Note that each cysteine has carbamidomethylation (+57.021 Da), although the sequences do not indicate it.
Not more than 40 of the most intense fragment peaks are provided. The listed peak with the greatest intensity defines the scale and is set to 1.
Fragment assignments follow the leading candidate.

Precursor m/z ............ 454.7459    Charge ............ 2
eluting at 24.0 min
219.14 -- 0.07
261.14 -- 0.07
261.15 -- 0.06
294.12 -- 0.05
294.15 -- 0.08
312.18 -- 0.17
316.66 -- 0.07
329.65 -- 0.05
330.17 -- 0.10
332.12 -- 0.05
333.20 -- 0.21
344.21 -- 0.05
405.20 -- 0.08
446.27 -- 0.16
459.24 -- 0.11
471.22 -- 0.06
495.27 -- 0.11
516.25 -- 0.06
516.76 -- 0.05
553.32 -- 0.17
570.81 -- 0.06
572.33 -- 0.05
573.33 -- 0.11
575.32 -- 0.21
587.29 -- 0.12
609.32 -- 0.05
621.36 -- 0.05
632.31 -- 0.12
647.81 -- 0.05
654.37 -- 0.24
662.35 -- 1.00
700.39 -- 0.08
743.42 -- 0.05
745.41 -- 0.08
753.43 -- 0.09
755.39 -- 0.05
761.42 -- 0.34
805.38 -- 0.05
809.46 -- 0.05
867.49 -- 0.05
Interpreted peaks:
333.20,y2+
446.27,y3+
575.32,y4+
662.35,y5+
761.42,y6+
743.42,y6-H2O+
330.17,int(SEL)
516.25,int(SELW)
Ranked matches:
  FVSELWK, probability 90%
Modifications: none; Error: -3.4 ppm; Explained intensity: 45%; Cleavages seen: 5 of 6; Observed mass: 907.477 Da; Stretches of unproven order: W6-K7

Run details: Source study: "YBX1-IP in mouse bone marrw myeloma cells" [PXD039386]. Species of origin: Mus musculus. Sample conditions: material: bone marrow myeloma cells; treatment: immunoprecipitation with anti-YBX1 antibody; extract: YBX1 immunoprecipitate, in-gel trypsin digest. The enzyme used for digestion was trypsin. Acquisition details: instrument Q Exactive HF, fragmentation CID.